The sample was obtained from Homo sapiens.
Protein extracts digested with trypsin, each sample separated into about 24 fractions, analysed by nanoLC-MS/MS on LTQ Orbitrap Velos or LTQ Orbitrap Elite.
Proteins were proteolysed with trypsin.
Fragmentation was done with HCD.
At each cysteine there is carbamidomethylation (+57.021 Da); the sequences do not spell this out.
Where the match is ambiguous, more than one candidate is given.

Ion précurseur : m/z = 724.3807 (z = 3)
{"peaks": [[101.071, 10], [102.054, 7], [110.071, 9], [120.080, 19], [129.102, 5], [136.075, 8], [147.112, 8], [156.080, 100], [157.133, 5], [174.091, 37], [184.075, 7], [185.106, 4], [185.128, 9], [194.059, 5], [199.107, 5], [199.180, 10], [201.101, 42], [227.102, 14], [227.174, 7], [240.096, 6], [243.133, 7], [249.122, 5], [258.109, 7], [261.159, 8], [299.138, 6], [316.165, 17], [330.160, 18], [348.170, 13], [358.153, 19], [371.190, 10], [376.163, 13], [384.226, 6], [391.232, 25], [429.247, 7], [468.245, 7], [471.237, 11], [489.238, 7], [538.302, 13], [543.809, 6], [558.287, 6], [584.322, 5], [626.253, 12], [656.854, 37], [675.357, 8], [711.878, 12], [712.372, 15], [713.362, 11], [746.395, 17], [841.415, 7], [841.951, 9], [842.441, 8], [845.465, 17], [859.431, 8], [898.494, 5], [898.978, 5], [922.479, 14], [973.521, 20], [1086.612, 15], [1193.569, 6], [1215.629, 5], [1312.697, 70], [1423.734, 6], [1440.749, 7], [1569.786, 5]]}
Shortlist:
1. (ac)-WFLLEQPEIQVAHFPFK	secure
Formula: C108H151N23O25
Matched intensity: 65%
Cleavages seen: 13 of 16
Species: Homo sapiens
Precursor neutral mass: 2170.120 Da
Assignments:
* 101.071 = Q immonium
* 102.054 = E immonium
* 110.071 = H immonium
* 120.080 = F immonium
* 129.102 = y1-H2O
* 147.112 = y1
* 199.107 = internal PE-CO
* 199.180 = internal LL-CO
* 201.101 = a1
* 227.102 = internal PE
* 227.174 = internal LL
* 240.096 = internal EQ-H2O
* 243.133 = internal LE
* 258.109 = internal EQ
* 261.159 = internal FL
* 348.170 = a2
* 358.153 = b2-H2O
* 371.190 = internal LEQ
* 376.163 = b2
* 391.232 = y3
* 468.245 = internal LEQP
* 471.237 = b3-H2O
* 538.302 = y4
* 543.809 = y9 2+
* 584.322 = b4-H2O
* 656.854 = y11 2+
* 675.357 = y5
* 711.878 = y12-H2O 2+
* 712.372 = y12-NH3 2+
* 713.362 = b5-H2O
* 746.395 = y6
* 841.415 = b6-H2O
* 841.951 = y14 2+
* 845.465 = y7
* 859.431 = b6
* 898.494 = y15 2+
* 973.521 = y8
* 1086.612 = y9
* 1312.697 = y11
* 1423.734 = y12-NH3
* 1440.749 = y12
* 1569.786 = y13